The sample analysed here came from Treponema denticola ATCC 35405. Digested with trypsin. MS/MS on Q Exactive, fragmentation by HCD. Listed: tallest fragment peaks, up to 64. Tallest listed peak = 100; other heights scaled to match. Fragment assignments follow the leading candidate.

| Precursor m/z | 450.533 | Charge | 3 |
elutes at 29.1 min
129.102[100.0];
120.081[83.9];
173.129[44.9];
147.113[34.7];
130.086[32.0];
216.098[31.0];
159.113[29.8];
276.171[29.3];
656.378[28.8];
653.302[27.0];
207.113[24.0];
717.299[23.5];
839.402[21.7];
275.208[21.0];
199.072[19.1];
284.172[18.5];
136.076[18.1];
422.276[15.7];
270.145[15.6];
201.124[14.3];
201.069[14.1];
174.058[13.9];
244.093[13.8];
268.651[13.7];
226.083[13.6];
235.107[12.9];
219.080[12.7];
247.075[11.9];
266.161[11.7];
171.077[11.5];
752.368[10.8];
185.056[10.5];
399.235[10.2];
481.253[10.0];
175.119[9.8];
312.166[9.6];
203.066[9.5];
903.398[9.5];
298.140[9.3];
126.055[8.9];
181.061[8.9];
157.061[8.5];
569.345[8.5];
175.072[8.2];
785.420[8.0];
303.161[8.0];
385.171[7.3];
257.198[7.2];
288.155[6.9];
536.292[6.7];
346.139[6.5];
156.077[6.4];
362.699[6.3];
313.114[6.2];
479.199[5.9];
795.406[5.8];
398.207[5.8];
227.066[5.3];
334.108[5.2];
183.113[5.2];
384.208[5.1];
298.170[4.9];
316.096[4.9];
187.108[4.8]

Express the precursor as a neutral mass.
Subtract 1.00728 from the m/z and multiply the result by 3: 1348.577 Da.

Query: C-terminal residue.
Lysine (K).

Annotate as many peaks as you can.
y1-H2O = 129.10 | y1-NH3 = 130.09 | y1 = 147.11 | a2 = 219.08 | b2 = 247.08 | y2-H2O = 266.16 | y2 = 284.17 | b3-H2O = 316.10 | b3 = 334.11 | y4-CH4SO = 481.25 | y6-CH4SO = 653.30 | y6 = 717.30 | y7-CH4SO = 752.37 | y8-CH4SO = 839.40 | y8 = 903.40

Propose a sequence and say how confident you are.
1. MDSISVGDNM[+15.9949]HK (99%)

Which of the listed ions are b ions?
b2 and b3.